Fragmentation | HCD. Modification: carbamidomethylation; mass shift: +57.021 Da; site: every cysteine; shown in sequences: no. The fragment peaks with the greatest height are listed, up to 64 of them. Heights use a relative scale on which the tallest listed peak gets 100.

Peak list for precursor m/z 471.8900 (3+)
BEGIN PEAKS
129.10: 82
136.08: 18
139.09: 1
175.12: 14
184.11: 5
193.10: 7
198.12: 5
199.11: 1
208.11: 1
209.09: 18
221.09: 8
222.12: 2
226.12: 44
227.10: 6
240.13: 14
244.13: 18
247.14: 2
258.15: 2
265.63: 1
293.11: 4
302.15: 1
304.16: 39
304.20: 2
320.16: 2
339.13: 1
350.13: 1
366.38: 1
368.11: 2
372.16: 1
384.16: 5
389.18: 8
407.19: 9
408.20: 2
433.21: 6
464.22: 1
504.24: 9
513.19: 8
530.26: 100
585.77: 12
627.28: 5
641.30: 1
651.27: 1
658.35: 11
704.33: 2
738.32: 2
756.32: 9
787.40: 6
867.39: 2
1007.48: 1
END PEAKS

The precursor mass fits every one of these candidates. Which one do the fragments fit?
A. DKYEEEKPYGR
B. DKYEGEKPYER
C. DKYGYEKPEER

DKYGYEKPEER, choice C.

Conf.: 0.90
Ion assignments: Y immonium at 136.08, y1 at 175.12, internal YG-CO at 193.10, internal YG at 221.09, b2-H2O at 226.12, b2-NH3 at 227.10, internal EK-H2O at 240.13, b2 at 244.13, internal EK at 258.15, y4²⁺ at 265.63, internal YE at 293.11, y2 at 304.16, internal GYE at 350.13, internal YGY at 384.16, b3-H2O at 389.18, b3 at 407.19, y3 at 433.21, b4 at 464.22, y8²⁺ at 504.24, y4 at 530.26, y9²⁺ at 585.77, b5 at 627.28, y5 at 658.35, b6-H2O at 738.32, b6 at 756.32, y6 at 787.40, b7-NH3 at 867.39, y8 at 1007.48